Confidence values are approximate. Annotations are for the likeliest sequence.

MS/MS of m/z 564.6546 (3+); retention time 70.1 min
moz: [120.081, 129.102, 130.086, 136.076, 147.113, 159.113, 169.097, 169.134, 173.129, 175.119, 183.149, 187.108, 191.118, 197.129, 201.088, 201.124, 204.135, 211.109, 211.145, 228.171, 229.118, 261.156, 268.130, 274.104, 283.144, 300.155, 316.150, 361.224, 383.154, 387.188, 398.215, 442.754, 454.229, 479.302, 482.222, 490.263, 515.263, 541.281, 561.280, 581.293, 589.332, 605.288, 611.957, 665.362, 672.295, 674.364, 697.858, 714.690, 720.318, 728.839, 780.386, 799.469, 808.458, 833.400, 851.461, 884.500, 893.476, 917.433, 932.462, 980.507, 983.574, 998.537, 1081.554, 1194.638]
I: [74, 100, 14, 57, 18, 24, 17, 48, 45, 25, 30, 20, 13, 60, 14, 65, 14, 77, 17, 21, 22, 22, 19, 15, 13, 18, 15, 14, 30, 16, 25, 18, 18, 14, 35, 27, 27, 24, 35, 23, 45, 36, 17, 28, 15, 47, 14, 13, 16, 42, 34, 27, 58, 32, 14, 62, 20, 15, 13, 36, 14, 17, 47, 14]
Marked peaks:
* 147.113 = y1 +K
* 261.156 = y2 +N
* 398.215 = y3 +H
* 561.280 = y4 +Y
* 674.364 = y5 +L
* 884.500 = y7 +PL
* 442.754 = y7++
* 983.574 = y8 +V
* 211.109 = b2 +LN[-17.0265]
* 268.130 = b3 +G
* 383.154 = b4 +D
* 482.222 = b5 +V
* 581.293 = b6 +V
* 808.458 = b8 +KV
* 129.102 = y1-H2O
* 130.086 = y1-NH3
* 454.229 = a5
* 136.076 = Imm-Y
Interpretation: LN[-17.0265]GDVVKVPLLYHNK (0.75)
Neutral mass: 1690.942 Da

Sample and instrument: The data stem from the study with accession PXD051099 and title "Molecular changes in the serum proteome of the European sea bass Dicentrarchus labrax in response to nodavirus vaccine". Origin (species): Dicentrarchus labrax. Proteins were digested with trypsin. Spectrometer: Orbitrap Exploris 480.